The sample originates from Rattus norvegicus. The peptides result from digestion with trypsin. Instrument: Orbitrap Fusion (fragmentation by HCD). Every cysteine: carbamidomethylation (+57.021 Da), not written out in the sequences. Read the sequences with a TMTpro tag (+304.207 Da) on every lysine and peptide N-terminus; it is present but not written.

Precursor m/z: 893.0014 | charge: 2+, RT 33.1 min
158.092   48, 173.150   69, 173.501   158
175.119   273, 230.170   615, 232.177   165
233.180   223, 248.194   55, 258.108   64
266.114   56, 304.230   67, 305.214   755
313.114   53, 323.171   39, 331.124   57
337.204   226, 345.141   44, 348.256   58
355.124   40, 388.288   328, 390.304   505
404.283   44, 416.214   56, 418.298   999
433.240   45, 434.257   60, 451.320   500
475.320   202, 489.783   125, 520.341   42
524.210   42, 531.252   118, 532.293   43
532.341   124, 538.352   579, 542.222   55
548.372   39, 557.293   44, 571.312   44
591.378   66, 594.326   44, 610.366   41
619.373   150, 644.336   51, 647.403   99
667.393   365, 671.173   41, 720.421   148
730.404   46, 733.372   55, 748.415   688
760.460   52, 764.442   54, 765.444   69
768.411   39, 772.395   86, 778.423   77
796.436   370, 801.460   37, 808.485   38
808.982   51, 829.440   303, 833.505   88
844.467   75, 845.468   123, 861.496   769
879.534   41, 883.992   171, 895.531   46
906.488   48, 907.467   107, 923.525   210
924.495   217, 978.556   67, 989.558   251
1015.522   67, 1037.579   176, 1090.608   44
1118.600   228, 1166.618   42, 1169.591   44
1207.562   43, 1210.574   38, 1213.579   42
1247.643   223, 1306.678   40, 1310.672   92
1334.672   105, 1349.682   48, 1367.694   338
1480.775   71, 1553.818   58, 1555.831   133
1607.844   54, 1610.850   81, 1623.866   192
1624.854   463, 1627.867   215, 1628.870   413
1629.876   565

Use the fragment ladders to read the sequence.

The precursor has m/z 893.0014 and charge 2+, which gives a neutral mass of 1783.988 Da.

y series | from C-terminus | start H2O + H+ (19.018):
y1 451.320: +432.302 = K(+304.21)
y2 538.352: +87.032 = S
y3 667.393: +129.041 = E
y4 796.436: +129.043 = E
y5 924.495: +128.059 = Q
y6 1037.579: +113.084 = L/I
y7 1166.618: +129.039 = E
y9 1310.672: +144.054 = tentatively G + S, order unknown
y10 1367.694: +57.022 = G
From the final y ion to the whole peptide (MH+): 417.30 = L/I with the terminal +304.21

b ions: N-terminus first, starting mass one proton (1.007):
b1 418.298: +417.291 = L/I with the terminal +304.21
b2 475.320: +57.022 = G
b3 532.341: +57.021 = G
b4 619.373: +87.032 = S
b5 748.415: +129.042 = E
b6 861.496: +113.081 = L/I
b7 989.558: +128.062 = Q
b8 1118.600: +129.042 = E
b9 1247.643: +129.043 = E
b10 1334.672: +87.029 = S
Mass difference, last b ion to MH+ minus H2O: 432.31 = K(+304.21)

The spectrum is assigned to IGGSEIQEESK, calculated mass 1783.981 Da. These steps cannot tell L from I.

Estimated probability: 0.99
Fragment ions: 258.108 = internal QE; 305.214 = cleaved tag; 331.124 = internal GGSE; 390.304 = a1; 418.298 = b1; 451.320 = y1; 475.320 = b2; 520.341 = y2-H2O; 532.341 = b3; 538.352 = y2; 591.378 = a4; 619.373 = b4; 667.393 = y3; 720.421 = a5; 730.404 = b5-H2O; 748.415 = b5; 778.423 = y4-H2O; 796.436 = y4; 833.505 = a6; 861.496 = b6; 883.992 = precursor-H2O^2+; 906.488 = y5-H2O; 907.467 = y5-NH3; 924.495 = y5; 989.558 = b7; 1037.579 = y6; 1090.608 = a8; 1118.600 = b8; 1166.618 = y7; 1247.643 = b9; 1306.678 = a10; 1310.672 = y9; 1334.672 = b10; 1349.682 = y10-H2O; 1367.694 = y10